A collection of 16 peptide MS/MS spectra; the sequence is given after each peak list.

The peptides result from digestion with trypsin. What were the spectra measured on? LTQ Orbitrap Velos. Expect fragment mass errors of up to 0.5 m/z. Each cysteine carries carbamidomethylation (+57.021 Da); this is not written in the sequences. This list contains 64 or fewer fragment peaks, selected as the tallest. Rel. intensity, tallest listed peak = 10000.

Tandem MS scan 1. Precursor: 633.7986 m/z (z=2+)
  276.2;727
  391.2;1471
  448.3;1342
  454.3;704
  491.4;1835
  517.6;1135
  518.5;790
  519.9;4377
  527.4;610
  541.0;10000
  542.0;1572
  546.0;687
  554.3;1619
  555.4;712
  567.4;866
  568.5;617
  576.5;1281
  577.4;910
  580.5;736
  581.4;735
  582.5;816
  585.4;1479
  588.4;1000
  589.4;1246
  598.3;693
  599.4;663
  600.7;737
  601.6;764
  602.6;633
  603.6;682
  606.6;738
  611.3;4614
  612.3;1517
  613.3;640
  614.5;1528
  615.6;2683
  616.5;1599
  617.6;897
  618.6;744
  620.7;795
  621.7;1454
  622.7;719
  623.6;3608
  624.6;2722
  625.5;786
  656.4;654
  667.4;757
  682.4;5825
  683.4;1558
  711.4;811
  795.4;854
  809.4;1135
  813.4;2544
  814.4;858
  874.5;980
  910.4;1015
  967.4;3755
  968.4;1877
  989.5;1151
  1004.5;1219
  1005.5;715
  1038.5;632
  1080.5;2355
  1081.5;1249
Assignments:
682.4,y5+
611.3,y4+
519.9,y9++
813.4,y6+
491.4,y8++
683.4,y5+ isotope
612.3,y4+ isotope
585.4,b6+
448.3,y3+
567.4,b6-H2O+
814.4,y6+ isotope
795.4,y6-H2O+
454.3,b5+
656.4,b7+
1038.5,y9+
Call: LDGPAMAYCIR
Estimated confidence: confident
Mods: only the fixed ones; Calculated monoisotopic mass: 1265.5897 Da; Mass error: -5.5 ppm; Matched intensity: 31%; Neutral mass: 1265.583 Da

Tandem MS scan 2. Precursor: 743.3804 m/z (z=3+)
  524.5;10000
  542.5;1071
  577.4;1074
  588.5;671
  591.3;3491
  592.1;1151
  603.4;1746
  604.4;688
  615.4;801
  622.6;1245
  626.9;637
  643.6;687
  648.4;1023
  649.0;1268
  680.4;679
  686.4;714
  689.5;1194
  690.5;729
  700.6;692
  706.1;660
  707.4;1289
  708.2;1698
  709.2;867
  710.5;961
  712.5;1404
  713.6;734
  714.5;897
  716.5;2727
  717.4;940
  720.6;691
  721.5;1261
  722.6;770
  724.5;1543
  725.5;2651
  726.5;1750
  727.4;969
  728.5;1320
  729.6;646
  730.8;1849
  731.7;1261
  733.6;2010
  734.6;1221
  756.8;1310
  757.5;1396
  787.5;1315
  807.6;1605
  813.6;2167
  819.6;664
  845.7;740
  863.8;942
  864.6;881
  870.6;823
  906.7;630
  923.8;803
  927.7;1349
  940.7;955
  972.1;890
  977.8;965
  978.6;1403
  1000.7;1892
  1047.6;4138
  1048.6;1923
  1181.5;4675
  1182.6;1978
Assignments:
524.5,y9++
1181.5,b10+
1047.6,y9+
591.3,b10++
716.5,y6+
813.6,b14++
1182.6,b10+ isotope
1048.6,y9+ isotope
1000.7,y17++
603.4,y5+
807.6,y14++
712.5,b12-H2O++
927.7,b16++
787.5,y7+
721.5,b12++
717.4,y6+ isotope
615.4,b5+ or y11-H2O++
604.4,y5+ isotope
Call: DLSWITQHAEPYAIDITVR
Estimated confidence: confident
Mods: none; Calculated monoisotopic mass: 2227.1273 Da; Mass error: -3.6 ppm; Matched intensity: 47%; Neutral mass: 2227.119 Da

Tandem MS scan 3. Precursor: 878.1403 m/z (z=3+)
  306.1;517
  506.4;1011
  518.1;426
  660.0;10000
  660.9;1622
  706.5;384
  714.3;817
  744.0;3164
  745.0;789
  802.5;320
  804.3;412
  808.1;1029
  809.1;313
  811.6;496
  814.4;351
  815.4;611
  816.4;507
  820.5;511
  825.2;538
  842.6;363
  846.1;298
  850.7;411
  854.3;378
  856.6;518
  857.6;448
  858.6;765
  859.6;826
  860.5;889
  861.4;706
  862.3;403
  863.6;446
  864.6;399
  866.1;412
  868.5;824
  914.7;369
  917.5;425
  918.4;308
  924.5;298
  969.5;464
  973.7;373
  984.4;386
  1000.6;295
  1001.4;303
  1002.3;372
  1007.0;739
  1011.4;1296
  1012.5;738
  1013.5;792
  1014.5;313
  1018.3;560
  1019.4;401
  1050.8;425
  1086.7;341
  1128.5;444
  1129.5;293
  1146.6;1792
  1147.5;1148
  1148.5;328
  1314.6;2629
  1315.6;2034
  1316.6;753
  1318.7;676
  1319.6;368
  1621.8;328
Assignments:
660.0,y12++
744.0,y14++
1314.6,b12+
1315.6,b12+ isotope
1146.6,b10+
1011.4,y9+
1147.5,b10+ isotope
808.1,y15++
506.4,y9++
714.3,y6+
858.6,y16++
1012.5,y9+ isotope
1318.7,y12+
815.4,y7+
306.1,y2+
811.6,b15++
1128.5,b10-H2O+
518.1,y4+
917.5,b8+
804.3,b7+
706.5,b13++
1319.6,y12+ isotope
1086.7,y20++
1621.8,b15+
802.5,b15-H2O++
918.4,b8+ isotope
1001.4,b9-NH3+
1000.6,b9-H2O+
Call: LAYLSQQLTQPAPPLPVTPVPDMR
Estimated confidence: confident
Mods: none; Calculated monoisotopic mass: 2631.4094 Da; Mass error: -3.9 ppm; Matched intensity: 64%; Neutral mass: 2631.399 Da

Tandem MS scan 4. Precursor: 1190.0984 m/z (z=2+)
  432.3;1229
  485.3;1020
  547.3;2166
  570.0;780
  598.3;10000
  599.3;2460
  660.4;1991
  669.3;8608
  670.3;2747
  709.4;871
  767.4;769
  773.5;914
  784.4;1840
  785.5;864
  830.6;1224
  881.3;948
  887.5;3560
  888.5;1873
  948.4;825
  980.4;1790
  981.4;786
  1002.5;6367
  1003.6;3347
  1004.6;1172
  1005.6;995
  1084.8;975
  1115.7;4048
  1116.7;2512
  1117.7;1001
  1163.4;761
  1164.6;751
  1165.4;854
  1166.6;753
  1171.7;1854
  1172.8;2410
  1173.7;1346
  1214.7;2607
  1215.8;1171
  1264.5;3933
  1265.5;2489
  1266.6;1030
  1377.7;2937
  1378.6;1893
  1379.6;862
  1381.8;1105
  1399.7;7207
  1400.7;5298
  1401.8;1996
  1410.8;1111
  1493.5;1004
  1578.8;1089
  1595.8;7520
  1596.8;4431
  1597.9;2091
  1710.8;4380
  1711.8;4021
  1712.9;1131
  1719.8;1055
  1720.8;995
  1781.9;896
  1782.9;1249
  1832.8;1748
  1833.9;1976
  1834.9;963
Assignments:
598.3,b5+
669.3,b6+
1595.8,y16+
1399.7,y14+
1002.5,y10+
1400.7,y14+ isotope
1596.8,y16+ isotope
1710.8,y17+
1115.7,y11+
1711.8,y17+ isotope
1264.5,b12+
887.5,y9+
1003.6,y10+ isotope
1377.7,b13+
670.3,b6+ isotope
1214.7,y12+
1116.7,y11+ isotope
1265.5,b12+ isotope
599.3,b5+ isotope
547.3,y5+
660.4,y6+
1833.9,b18+ isotope
1378.6,b13+ isotope
888.5,y9+ isotope
784.4,b7+
980.4,b9+
1832.8,b18+
432.3,y4+
830.6,y8+
1215.8,y12+ isotope
1381.8,y14-H2O+
1578.8,y16-NH3+
1719.8,b17+
485.3,b4+
1720.8,b17+ isotope
881.3,b8+
773.5,y7+
1781.9,y18+
785.5,b7+ isotope
1165.4,b11+
981.4,b9+ isotope
767.4,b7-NH3+
1166.6,b11+ isotope
Call: (-17.03)-QVCNLADPVGQVIDGGLLDSGLR
Estimated confidence: confident
Mods: cyclisation to pyroglutamate on the N-terminus; Calculated monoisotopic mass: 2378.1900 Da; Mass error: -3.3 ppm; Matched intensity: 83%; Neutral mass: 2378.182 Da

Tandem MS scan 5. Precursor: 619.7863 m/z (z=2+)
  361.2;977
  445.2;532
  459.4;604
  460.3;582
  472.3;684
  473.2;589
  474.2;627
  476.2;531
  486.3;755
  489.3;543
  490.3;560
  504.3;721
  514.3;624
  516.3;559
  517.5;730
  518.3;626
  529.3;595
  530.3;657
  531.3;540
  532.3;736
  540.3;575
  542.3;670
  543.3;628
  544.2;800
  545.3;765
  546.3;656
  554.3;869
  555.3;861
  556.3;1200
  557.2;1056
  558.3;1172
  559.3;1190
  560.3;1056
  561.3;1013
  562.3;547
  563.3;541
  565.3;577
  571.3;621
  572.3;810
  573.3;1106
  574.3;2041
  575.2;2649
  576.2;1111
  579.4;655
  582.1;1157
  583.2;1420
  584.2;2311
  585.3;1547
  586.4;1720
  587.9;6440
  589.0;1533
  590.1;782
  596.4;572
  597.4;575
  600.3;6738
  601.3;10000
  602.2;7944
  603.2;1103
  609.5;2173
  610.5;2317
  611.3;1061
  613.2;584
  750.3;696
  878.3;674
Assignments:
361.2,b4+ or y3+
750.3,y6+
472.3,b5-NH3+
613.2,y5+
476.2,y4+
Call: M(+15.99)GGVQHHDSVR
Estimated confidence: probable
Mods: oxidation on M1; Calculated monoisotopic mass: 1237.5622 Da; Mass error: -3.4 ppm; Matched intensity: 4%; Neutral mass: 1237.558 Da

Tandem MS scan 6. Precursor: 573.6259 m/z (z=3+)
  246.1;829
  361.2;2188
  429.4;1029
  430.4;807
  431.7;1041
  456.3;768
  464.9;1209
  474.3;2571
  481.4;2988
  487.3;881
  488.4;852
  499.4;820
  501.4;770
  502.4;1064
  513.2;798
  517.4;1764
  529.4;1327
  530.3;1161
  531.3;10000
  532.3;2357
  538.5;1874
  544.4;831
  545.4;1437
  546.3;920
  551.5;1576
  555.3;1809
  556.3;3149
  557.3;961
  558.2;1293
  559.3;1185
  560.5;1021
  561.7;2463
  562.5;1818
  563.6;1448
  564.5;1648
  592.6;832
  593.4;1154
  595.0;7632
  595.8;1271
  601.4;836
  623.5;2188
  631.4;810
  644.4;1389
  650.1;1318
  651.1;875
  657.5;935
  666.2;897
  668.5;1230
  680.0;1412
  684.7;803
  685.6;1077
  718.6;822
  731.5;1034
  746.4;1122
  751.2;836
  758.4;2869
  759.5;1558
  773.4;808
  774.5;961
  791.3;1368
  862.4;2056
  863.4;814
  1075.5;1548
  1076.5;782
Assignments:
531.3,y5+
595.0,b11++
481.4,b9++
758.4,y7+
474.3,y4+
532.3,y5+ isotope
361.2,y3+
623.5,b12++
862.4,b8+
538.5,b10++
759.5,y7+ isotope
1075.5,b10+
680.0,b13++
644.4,y6+
791.3,b7+
529.4,b10-H2O++
464.9,y9++
431.7,b8++
429.4,y8++
246.1,y2+
863.4,b8+ isotope
513.2,y5-H2O+
1076.5,b10+ isotope
Call: FNESVDVAVNLGIDAR
Estimated confidence: confident
Mods: none; Calculated monoisotopic mass: 1717.8635 Da; Mass error: -4.4 ppm; Matched intensity: 52%; Neutral mass: 1717.856 Da

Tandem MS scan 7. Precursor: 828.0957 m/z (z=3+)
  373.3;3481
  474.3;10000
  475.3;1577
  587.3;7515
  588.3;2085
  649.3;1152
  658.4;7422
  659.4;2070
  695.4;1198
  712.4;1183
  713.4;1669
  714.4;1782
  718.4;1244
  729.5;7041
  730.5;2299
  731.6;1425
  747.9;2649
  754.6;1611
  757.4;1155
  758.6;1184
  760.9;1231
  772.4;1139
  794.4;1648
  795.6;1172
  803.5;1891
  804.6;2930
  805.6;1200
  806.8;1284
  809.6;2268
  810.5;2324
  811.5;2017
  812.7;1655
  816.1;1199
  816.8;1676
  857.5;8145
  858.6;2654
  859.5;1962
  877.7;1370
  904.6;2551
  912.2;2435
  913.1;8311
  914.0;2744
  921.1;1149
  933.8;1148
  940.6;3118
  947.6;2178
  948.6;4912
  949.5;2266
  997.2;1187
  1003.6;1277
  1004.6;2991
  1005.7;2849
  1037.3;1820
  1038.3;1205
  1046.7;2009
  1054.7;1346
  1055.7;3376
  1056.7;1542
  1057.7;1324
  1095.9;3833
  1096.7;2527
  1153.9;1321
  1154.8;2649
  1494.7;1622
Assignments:
474.3,y4+
913.1,b17++
857.5,y8+
587.3,y5+
658.4,y6+
729.5,y7+
948.6,b18++
373.3,y3+
1055.7,b20++
804.6,b15-H2O++
858.6,y8+ isotope
747.9,b14-H2O++
1154.8,b22++
730.5,y7+ isotope
588.3,y5+ isotope
659.4,y6+ isotope
1046.7,b20-H2O++
713.4,b13++
1494.7,b14-H2O+
475.3,y4+ isotope
877.7,b16++
718.4,b7-H2O+
712.4,y7-NH3+
Call: LTYTGSLGEVM(+15.99)QESIQAALTVVR
Estimated confidence: probable
Mods: oxidation on M11; Calculated monoisotopic mass: 2481.2785 Da; Mass error: -5.3 ppm; Matched intensity: 55%; Neutral mass: 2481.265 Da

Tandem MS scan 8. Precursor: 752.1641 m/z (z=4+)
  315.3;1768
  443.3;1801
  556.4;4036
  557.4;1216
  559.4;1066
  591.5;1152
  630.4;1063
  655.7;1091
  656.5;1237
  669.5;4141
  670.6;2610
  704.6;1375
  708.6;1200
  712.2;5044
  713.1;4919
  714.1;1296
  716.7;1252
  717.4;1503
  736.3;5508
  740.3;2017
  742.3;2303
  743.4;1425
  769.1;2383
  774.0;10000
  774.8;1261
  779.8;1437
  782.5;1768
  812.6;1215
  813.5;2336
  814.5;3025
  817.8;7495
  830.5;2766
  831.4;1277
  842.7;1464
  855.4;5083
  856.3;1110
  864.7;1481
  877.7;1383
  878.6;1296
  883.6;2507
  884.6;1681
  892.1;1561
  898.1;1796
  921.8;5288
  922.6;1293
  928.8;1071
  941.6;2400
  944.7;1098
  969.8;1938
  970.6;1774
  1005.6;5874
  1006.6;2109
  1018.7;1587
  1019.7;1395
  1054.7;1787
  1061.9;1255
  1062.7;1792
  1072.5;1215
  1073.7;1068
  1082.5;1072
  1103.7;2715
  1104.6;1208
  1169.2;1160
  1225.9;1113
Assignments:
817.8,b24+++
1005.6,b20++
921.8,b27+++
855.4,b25+++
669.5,y6+
556.4,y5+
1103.7,b22-H2O++
883.6,y8+
941.6,b18++
443.3,y4+
315.3,y3+
782.5,y7+
884.6,y8+ isotope
892.1,b17++
842.7,b16++
557.4,y5+ isotope
1072.5,b11-H2O+ or y20++
1169.2,b23++
1225.9,b24++
Call: TAPDGQHGVNLVHLEDVVGAITLLLQAPK
Estimated confidence: confident
Mods: none; Calculated monoisotopic mass: 3004.6346 Da; Mass error: -2.4 ppm; Matched intensity: 38%; Neutral mass: 3004.627 Da

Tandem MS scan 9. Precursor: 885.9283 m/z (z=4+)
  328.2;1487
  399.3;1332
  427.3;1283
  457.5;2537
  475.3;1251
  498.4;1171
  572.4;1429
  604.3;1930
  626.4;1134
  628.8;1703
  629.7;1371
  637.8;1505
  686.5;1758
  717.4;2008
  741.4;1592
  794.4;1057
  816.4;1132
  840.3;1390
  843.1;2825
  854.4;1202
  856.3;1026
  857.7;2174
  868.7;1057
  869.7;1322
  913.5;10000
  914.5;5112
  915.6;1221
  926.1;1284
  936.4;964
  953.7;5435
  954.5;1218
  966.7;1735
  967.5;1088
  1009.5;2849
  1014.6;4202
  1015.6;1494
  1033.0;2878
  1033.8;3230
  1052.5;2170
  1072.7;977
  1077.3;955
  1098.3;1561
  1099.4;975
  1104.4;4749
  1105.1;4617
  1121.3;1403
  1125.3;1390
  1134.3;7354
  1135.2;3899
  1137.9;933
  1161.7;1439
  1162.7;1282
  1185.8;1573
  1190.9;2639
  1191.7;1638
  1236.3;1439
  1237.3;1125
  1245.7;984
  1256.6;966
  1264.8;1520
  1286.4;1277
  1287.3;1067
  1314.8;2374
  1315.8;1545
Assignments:
913.5,y9+
1134.3,b21++
953.7,b9+
914.5,y9+ isotope
1014.6,y10+
1190.9,b22++
457.5,y9++
1314.8,b24++
1052.5,b10+
717.4,y7+
604.3,y6+
741.4,b7+
637.8,y12++
1015.6,y10+ isotope
328.2,b3+
1161.7,y11+
427.3,b4+
1162.7,y11+ isotope
475.3,y5+
954.5,b9+ isotope
854.4,b8+
498.4,b5+
626.4,b6+
816.4,y8+
1072.7,y20++
Call: LVDVAQDLVVTEDDCGTHEGILM(+15.99)TPVIEGGDVK
Estimated confidence: confident
Mods: oxidation on M23; Calculated monoisotopic mass: 3539.7011 Da; Mass error: -4.8 ppm; Matched intensity: 49%; Neutral mass: 3539.684 Da

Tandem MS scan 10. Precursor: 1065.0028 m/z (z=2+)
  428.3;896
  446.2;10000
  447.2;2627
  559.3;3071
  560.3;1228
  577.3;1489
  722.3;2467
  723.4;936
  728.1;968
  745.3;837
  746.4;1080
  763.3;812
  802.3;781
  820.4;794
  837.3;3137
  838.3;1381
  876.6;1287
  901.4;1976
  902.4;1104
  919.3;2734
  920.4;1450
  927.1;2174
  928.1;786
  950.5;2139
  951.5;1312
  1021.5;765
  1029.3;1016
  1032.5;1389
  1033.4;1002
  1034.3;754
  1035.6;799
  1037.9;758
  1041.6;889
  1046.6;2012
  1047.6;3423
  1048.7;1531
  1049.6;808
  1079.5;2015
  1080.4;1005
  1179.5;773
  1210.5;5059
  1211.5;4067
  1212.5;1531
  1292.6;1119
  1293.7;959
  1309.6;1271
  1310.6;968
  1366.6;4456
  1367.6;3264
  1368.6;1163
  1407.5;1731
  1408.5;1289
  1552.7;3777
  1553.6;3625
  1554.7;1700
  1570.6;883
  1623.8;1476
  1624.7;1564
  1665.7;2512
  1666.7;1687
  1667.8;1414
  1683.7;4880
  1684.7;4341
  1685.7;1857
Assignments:
446.2,y4+
1210.5,y10+
1683.7,b15+
1366.6,y12+
1684.7,b15+ isotope
1211.5,y10+ isotope
1552.7,y14+
1553.6,y14+ isotope
1367.6,y12+ isotope
837.3,y7+
559.3,y5+
919.3,b9+
447.2,y4+ isotope
1665.7,b15-H2O+
722.3,y6+
927.1,y17++
950.5,y8+
1079.5,y9+
901.4,b9-H2O+
1407.5,b13+
1624.7,y15+ isotope
577.3,b5+
1623.8,y15+
920.4,b9+ isotope
1032.5,b10-H2O+
838.3,y7+ isotope
951.5,y8+ isotope
1408.5,b13+ isotope
876.6,y16++
1309.6,y11+
1292.6,b12+
746.4,b7-NH3+
1080.4,y9+ isotope
1310.6,y11+ isotope
1293.7,b12+ isotope
723.4,y6+ isotope
1570.6,b14+
745.3,b7-H2O+
763.3,b7+
820.4,b8+
802.3,b8-H2O+
1179.5,b11+
Call: YLTQAGEGVMELDYLPSDK
Estimated confidence: confident
Mods: none; Calculated monoisotopic mass: 2128.0034 Da; Mass error: -5.8 ppm; Matched intensity: 77%; Neutral mass: 2127.991 Da

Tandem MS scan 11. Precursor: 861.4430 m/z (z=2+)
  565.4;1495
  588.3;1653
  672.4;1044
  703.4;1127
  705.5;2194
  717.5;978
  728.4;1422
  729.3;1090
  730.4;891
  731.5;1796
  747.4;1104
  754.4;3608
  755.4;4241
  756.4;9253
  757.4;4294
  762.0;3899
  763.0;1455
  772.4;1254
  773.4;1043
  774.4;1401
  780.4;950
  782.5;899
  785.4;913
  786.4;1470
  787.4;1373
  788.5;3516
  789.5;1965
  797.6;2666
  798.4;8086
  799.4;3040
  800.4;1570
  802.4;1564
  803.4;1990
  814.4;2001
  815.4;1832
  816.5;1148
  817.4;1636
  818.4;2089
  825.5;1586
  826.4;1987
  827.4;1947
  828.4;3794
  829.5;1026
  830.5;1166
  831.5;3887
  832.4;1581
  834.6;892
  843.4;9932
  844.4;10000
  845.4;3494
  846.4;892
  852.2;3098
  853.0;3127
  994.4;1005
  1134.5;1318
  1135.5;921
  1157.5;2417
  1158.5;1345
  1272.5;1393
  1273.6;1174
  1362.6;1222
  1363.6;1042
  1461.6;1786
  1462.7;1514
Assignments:
762.0,y12++
831.5,y7+
788.5,b13++
852.2,precursor-H2O++
1157.5,y9+
705.5,y11++
814.4,y7-NH3+
1461.6,b12+
588.3,y5+
832.4,y7+ isotope
1462.7,b12+ isotope
565.4,b5+
728.4,b6+
1272.5,y10+
1158.5,y9+ isotope
1134.5,b9+
1362.6,b11+
1273.6,y10+ isotope
703.4,y6+
1363.6,b11+ isotope
994.4,y8+
1135.5,b9+ isotope
Call: AKLHDYYKDEVVNK
Estimated confidence: confident
Mods: none; Calculated monoisotopic mass: 1720.8784 Da; Mass error: -4.1 ppm; Matched intensity: 28%; Neutral mass: 1720.871 Da

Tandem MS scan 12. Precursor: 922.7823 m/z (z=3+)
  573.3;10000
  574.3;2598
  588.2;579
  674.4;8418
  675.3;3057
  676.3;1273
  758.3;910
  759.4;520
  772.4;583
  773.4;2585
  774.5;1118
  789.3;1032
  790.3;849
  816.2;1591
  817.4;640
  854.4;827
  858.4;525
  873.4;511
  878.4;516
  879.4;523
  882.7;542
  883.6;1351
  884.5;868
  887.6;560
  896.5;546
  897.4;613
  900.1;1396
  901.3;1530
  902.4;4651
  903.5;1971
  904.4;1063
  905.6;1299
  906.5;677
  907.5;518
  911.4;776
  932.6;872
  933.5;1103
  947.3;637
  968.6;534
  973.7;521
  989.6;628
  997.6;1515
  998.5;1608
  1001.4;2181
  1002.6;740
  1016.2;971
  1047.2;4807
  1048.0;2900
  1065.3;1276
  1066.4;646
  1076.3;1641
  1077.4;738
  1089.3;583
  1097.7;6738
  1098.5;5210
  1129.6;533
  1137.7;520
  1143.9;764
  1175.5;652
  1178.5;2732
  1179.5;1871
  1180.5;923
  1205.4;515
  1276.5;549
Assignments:
573.3,y5+
674.4,y6+
1097.7,b19++
1047.2,b18++
902.4,y8+
675.3,y6+ isotope
1178.5,b10+
574.3,y5+ isotope
773.4,y7+
1001.4,y9+
903.5,y8+ isotope
1179.5,b10+ isotope
901.3,b8-NH3+
997.6,b17++
883.6,b15++
1065.3,b9+
774.5,y7+ isotope
789.3,b7+
1002.6,y9+ isotope
1066.4,b9+ isotope
989.6,y17++
588.2,b5-NH3+
Call: M(+15.99)SLEQALEFIDDDELVEVTPTSIR
Estimated confidence: probable
Mods: oxidation on M1; Calculated monoisotopic mass: 2765.3317 Da; Mass error: -2.4 ppm; Matched intensity: 61%; Neutral mass: 2765.325 Da

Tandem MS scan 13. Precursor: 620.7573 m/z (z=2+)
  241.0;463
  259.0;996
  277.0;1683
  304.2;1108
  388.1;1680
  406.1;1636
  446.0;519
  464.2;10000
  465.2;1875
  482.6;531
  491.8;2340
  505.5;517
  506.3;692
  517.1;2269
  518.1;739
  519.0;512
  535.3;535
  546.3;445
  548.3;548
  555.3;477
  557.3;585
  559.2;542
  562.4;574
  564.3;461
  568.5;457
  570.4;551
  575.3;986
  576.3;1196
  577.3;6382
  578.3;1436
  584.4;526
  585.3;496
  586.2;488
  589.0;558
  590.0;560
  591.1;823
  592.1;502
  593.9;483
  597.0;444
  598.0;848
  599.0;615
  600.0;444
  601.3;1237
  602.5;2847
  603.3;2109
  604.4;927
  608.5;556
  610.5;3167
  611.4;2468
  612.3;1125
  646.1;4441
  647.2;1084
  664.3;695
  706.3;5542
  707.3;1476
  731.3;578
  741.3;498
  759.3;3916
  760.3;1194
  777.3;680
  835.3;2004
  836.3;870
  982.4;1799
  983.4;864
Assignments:
464.2,y3+
577.3,y4+
706.3,y5+
646.1,b5-H2O+
759.3,b6-H2O+
491.8,y7++
517.1,b4-H2O+
835.3,y6+
465.2,y3+ isotope
982.4,y7+
388.1,b3-H2O+
406.1,b3+
707.3,y5+ isotope
578.3,y4+ isotope
760.3,b6-H2O+ isotope
304.2,y2+
647.2,b5-H2O+ isotope
259.0,b2+
836.3,y6+ isotope
983.4,y7+ isotope
518.1,b4-H2O+ isotope
664.3,b5+
777.3,b6+
559.2,y4-H2O+
535.3,b4+
241.0,b2-H2O+
Call: EEFEEICER
Estimated confidence: confident
Mods: only the fixed ones; Calculated monoisotopic mass: 1239.5078 Da; Mass error: -6.2 ppm; Matched intensity: 63%; Neutral mass: 1239.500 Da

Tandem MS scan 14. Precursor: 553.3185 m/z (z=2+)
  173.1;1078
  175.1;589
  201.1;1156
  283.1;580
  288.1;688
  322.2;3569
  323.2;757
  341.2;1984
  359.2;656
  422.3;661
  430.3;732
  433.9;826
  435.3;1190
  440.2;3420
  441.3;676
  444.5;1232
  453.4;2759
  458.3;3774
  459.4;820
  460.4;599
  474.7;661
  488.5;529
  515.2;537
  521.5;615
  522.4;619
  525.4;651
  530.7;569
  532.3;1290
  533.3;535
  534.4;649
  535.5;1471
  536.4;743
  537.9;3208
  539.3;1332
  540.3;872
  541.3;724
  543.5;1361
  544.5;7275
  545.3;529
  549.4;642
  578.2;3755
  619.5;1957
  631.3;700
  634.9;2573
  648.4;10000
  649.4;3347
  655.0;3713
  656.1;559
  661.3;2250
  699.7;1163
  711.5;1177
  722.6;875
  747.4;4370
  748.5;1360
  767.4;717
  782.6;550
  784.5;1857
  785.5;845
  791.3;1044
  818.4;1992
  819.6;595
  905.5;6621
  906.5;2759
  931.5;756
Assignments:
648.4,y5+
544.5,precursor-H2O++
905.5,y8+
747.4,y6+
458.3,b5+
322.2,y2+
440.2,b5-H2O+
649.4,y5+ isotope
453.4,y8++
906.5,y8+ isotope
818.4,y7+
341.2,b4-H2O+
784.5,b8+
748.5,y6+ isotope
539.3,b6-H2O+
532.3,y4-NH3+
435.3,y3+
201.1,b2+
173.1,a2+
785.5,b8+ isotope
459.4,b5+ isotope
931.5,b9+
430.3,a5+
767.4,b8-NH3+
631.3,y5-NH3+
288.1,b3+
441.3,b5-H2O+ isotope
359.2,b4+
549.4,y4+
819.6,y7+ isotope
175.1,y1+
533.3,y4-NH3+ isotope
Call: SLSAVVNIFR
Estimated confidence: confident
Mods: none; Calculated monoisotopic mass: 1104.6291 Da; Mass error: -6.1 ppm; Matched intensity: 65%; Neutral mass: 1104.622 Da

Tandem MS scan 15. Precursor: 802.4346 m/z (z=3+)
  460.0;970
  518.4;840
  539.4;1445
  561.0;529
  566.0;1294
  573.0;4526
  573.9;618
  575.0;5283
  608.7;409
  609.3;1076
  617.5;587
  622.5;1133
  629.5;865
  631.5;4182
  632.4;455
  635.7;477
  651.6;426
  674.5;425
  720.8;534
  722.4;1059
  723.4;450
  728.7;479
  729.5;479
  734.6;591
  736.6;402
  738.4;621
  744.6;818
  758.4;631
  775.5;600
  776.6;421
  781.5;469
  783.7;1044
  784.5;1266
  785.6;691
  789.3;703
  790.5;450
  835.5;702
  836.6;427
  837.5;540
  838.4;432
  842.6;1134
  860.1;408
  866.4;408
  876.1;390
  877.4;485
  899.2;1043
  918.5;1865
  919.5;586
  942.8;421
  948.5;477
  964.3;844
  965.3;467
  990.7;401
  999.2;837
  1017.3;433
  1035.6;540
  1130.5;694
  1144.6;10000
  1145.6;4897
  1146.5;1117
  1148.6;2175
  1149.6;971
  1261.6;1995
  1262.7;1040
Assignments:
1144.6,y10+
575.0,b11++
1145.6,y10+ isotope
573.0,y10++
631.5,b12++
1148.6,b11+
1261.6,b12+
918.5,y8+
539.4,b10++
566.0,b11-H2O++
842.6,y15++ or b16++
622.5,b12-H2O++
609.3,y5+
722.4,y6+ or b7+
899.2,b17++
1262.7,b12+ isotope
1149.6,b11+ isotope
460.0,y8++
629.5,y11++
999.2,b19++
744.6,b14++
835.5,b8+
919.5,y8+ isotope
729.5,y13++
948.5,b9+
836.6,b8+ isotope
Call: EHLALSALLEALPEPVLSLDM(+15.99)K
Estimated confidence: confident
Mods: oxidation on M21; Calculated monoisotopic mass: 2404.2923 Da; Mass error: -4.3 ppm; Matched intensity: 70%; Neutral mass: 2404.282 Da

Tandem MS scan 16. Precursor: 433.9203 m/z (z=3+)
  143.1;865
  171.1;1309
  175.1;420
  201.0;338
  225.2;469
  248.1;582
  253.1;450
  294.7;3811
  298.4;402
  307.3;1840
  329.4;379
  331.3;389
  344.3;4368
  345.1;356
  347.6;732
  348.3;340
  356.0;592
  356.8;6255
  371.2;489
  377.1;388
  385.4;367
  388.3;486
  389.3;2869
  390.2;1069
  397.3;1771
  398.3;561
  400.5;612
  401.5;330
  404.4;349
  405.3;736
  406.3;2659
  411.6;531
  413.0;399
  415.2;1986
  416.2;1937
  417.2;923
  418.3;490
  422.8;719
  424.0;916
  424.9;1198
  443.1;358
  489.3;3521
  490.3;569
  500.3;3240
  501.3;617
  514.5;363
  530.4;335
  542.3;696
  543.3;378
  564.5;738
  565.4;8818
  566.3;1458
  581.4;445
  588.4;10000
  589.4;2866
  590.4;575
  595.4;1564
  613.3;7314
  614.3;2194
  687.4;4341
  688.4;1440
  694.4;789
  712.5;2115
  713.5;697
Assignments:
588.4,y5+
565.4,y10++
613.3,b6+
356.8,b7++
344.3,y6++
687.4,y6+
294.7,y5++
489.3,y4+
500.3,b5+
589.4,y5+ isotope
406.3,b8++
614.3,b6+ isotope
712.5,b7+
307.3,b6++
397.3,b8-H2O++
595.4,b6-H2O+
688.4,y6+ isotope
171.1,b2+
143.1,a2+
694.4,b7-H2O+
713.5,b7+ isotope
501.3,b5+ isotope
490.3,y4+ isotope
Call: GITDILVVDNLK
Estimated confidence: confident
Mods: none; Calculated monoisotopic mass: 1298.7446 Da; Mass error: -4.2 ppm; Matched intensity: 72%; Neutral mass: 1298.739 Da